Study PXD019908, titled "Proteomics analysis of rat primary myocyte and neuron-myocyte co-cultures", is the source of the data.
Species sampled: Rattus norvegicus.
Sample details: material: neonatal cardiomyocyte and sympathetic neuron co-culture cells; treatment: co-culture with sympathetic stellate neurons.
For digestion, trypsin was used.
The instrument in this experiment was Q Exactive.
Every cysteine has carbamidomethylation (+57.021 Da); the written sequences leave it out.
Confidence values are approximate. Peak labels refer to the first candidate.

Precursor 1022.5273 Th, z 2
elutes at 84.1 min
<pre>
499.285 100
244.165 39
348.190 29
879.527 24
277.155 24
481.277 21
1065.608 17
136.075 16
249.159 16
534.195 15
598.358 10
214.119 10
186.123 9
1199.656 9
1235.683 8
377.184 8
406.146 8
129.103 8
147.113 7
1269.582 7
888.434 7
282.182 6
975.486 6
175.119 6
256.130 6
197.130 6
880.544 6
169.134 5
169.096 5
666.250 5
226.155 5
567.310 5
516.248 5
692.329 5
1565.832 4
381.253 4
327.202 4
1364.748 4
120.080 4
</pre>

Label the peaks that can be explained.
147.11,y1 +K
244.17,y2 +P
499.29,y5 +PGT
598.36,y6 +V
879.53,y9 +PAL
1065.61,y11 +GE
1235.68,y13 +GL
1364.75,y14 +E
1565.83,y16 +NS
277.16,b2 +IY
348.19,b3 +A
129.10,y1-H2O
226.16,y2-H2O
327.20,y3-H2O
481.28,y5-H2O
249.16,a2
169.10,int. PA
169.13,int. VP-CO
197.13,int. VP
256.13,int. PGT
282.18,int. PAL
381.25,int. PALV
136.08,immonium Y

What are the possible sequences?
IYAMNSEGLGEPALVPGTPK
Conf.: confident, 99%